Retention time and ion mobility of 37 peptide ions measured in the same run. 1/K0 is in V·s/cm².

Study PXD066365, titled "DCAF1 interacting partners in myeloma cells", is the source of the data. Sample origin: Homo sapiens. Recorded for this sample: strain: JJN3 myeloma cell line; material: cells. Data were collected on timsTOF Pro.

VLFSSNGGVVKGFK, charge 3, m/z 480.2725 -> 1/K0 0.793, RT 65.2 min
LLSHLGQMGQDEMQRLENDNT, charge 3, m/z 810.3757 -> 1/K0 0.899, RT 85.4 min
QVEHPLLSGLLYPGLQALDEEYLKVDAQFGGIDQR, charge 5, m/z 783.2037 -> 1/K0 1.032, RT 114.3 min
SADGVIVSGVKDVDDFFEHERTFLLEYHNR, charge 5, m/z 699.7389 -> 1/K0 0.906, RT 110.1 min
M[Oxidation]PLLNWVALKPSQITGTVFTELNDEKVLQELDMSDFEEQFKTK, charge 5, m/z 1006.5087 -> 1/K0 1.177, RT 114.8 min
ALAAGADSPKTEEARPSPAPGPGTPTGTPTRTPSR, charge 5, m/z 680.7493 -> 1/K0 0.979, RT 46.6 min
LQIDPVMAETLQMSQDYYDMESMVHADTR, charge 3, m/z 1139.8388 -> 1/K0 1.181, RT 111.4 min
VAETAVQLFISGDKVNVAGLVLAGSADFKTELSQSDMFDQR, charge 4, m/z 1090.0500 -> 1/K0 1.254, RT 128.0 min
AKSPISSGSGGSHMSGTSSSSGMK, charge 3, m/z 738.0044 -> 1/K0 0.883, RT 32.9 min
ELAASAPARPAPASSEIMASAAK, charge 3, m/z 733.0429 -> 1/K0 0.877, RT 60.7 min
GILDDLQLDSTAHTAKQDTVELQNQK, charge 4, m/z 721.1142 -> 1/K0 0.951, RT 86.4 min
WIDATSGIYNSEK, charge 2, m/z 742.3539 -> 1/K0 0.975, RT 69.2 min
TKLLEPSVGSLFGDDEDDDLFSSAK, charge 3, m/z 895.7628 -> 1/K0 1.012, RT 101.5 min
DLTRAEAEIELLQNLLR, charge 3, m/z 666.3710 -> 1/K0 0.929, RT 111.6 min
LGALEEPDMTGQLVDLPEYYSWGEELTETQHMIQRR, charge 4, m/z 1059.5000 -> 1/K0 1.103, RT 109.7 min
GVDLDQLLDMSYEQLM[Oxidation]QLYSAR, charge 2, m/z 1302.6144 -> 1/K0 1.328, RT 118.7 min
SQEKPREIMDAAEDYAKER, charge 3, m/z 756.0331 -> 1/K0 0.970, RT 62.4 min
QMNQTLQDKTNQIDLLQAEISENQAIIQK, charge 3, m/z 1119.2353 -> 1/K0 1.103, RT 96.1 min
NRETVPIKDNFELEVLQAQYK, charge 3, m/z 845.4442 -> 1/K0 0.958, RT 86.3 min
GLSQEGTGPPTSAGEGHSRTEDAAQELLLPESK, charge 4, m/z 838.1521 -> 1/K0 0.980, RT 71.5 min
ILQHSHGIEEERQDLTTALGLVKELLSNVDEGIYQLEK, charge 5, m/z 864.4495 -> 1/K0 0.911, RT 118.7 min
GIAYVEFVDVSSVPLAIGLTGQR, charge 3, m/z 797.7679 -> 1/K0 1.078, RT 111.7 min
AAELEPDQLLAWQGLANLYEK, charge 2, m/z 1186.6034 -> 1/K0 1.251, RT 110.4 min
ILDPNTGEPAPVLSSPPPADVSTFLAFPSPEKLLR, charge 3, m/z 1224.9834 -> 1/K0 1.151, RT 110.5 min
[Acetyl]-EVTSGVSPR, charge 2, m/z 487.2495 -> 1/K0 0.820, RT 55.6 min
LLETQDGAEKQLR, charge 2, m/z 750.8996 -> 1/K0 0.985, RT 44.0 min
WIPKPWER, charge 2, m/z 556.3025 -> 1/K0 0.895, RT 60.8 min
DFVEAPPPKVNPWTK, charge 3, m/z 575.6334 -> 1/K0 0.885, RT 73.6 min
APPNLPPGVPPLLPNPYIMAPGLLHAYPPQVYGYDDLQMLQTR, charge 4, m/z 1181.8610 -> 1/K0 1.113, RT 114.6 min
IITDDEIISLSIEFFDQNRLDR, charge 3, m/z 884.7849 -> 1/K0 0.962, RT 115.1 min
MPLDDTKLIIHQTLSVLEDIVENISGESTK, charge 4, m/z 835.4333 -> 1/K0 0.905, RT 119.1 min
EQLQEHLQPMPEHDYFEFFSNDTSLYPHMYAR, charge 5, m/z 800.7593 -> 1/K0 1.034, RT 99.7 min
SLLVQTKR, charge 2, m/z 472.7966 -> 1/K0 0.825, RT 32.6 min
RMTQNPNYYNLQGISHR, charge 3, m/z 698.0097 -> 1/K0 0.903, RT 52.5 min
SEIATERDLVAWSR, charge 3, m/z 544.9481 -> 1/K0 0.778, RT 70.9 min
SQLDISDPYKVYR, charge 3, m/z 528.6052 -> 1/K0 0.811, RT 68.3 min
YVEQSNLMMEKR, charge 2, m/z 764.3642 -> 1/K0 1.002, RT 46.0 min